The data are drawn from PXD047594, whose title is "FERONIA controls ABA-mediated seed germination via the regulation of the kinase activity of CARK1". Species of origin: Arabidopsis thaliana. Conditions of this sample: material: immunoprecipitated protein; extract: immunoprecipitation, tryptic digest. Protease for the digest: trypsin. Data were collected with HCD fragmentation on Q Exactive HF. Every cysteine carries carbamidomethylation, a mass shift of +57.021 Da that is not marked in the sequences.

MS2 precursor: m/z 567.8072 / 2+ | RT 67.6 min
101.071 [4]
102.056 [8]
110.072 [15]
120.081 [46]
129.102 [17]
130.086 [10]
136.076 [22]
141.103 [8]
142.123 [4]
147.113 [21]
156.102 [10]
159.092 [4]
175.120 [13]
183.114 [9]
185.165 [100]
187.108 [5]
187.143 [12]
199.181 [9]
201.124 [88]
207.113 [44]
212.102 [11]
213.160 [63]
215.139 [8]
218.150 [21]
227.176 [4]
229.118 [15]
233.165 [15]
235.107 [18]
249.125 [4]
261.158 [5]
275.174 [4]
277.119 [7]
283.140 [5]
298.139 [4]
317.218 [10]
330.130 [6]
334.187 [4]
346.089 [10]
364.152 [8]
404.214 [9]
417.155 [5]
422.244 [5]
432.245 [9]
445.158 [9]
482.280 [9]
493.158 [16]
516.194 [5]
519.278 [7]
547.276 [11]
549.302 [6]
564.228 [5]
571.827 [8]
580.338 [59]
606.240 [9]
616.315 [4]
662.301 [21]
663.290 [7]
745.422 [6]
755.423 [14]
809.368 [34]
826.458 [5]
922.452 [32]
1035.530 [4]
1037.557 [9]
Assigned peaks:
147.113,y1
218.150,y2
317.218,y3
432.245,y4
547.276,y5
662.301,y6
809.368,y7
922.452,y8
1035.530,y9
213.160,b2
129.102,y1-18
130.086,y1-17
201.124,y2-17
185.165,a2
199.181,int. LL-28
227.176,int. LL
233.165,int. LF-28
261.158,int. LF
330.130,int. DDV
346.089,int. DDD
445.158,int. DDDV
493.158,int. FDDD
120.081,imm. F
Top candidate: VLLFDDDVAK
Est. probability: 0.99
Close rivals: none
Modified residues: none | Chemical formula: C52H83N11O17 | Explained intensity: 57% | Bond coverage: 9 of 9 | Peptide ends: one end was not made by the enzyme | Residues whose order the peaks leave open: none